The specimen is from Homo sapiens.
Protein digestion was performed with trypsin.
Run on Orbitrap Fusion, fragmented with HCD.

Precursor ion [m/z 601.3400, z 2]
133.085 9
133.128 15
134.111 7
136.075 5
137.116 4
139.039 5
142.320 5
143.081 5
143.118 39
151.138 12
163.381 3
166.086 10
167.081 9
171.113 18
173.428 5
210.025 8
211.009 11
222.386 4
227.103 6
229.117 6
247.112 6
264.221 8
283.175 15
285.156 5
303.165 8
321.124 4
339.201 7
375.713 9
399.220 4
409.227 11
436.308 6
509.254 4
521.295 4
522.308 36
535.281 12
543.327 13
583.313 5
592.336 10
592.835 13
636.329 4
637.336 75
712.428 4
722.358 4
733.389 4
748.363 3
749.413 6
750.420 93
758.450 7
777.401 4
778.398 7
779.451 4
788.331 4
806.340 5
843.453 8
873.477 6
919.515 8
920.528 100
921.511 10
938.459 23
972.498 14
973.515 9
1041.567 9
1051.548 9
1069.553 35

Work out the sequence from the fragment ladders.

A precursor at m/z 601.3400 with charge 2+ means a neutral mass of 1200.665 Da.

The y-ion series, read from the C-terminus, with a start of 19.018 (water plus a proton):
y1 151.138: +132.120 = K(+4.03)
y2 264.221: +113.083 = L/I
y4 436.308: +172.087 = a gap that fits A + T (order open)
y6 712.428: +276.120 = a gap that fits E + F (order open)
y7 843.453: +131.025 = M
y8 972.498: +129.045 = E
y9 1069.553: +97.055 = P
From the final y ion to the full peptide (MH+): 132.12 = K(+4.03)

Start at 1.007 (a proton) and follow the b series from the N-terminus:
b? 637.336: +636.329 = residues not identified by this step
b? 938.459: +301.123 = a gap that fits D + W (order open)
b? 1051.548: +113.089 = L/I
The last b ion falls 132.11 short of MH+ minus water, which corresponds to K(+4.03)

The complement of y 712.428 lies 147.08 from b 637.336: F
The complement of y 436.308 lies 129.04 from b 637.336: E

Putting the steps together: K[Label:2H(4)]PEMFE<gap 172.087>LK[Label:2H(4)]. This is not a full sequence. Each L may be isoleucine.

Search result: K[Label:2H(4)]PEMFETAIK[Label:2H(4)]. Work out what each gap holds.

TA weighs 172.085, for the gap of 172.087.
Peptide mass: 1200.666 Da (calculated).

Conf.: 99%
Labelled peaks: 151.138 = y1 +K[Label:2H(4)], 264.221 = y2 +I, 436.308 = y4 +TA, 283.175 = y5++ +E, 712.428 = y6 +F, 843.453 = y7 +M, 972.498 = y8 +E, 1069.553 = y9 +P, 535.281 = y9++, 637.336 = b5, 938.459 = b8 +ETA, 1051.548 = b9 +I, 133.128 = y1-H2O, 134.111 = y1-NH3, 748.363 = b6-H2O, 592.336 = precursor-H2O++, 592.835 = precursor-NH3++